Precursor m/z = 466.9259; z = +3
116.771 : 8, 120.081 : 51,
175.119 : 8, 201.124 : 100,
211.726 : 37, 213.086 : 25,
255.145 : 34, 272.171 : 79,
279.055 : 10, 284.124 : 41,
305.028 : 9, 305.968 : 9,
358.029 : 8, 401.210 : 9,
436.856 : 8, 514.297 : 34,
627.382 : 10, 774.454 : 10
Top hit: none found
Observed mass: 1397.756 Da

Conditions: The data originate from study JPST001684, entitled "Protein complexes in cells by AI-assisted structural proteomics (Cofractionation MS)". Sample from Bacillus subtilis subsp. subtilis str. 168. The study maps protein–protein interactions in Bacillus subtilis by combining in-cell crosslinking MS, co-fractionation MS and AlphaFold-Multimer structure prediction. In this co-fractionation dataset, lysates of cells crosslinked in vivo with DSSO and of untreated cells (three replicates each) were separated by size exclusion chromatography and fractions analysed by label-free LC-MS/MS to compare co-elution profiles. Recorded for this sample: strain: 168. The protein sample was treated with trypsin for digestion. The mass spectrometer used for acquisition was Q Exactive.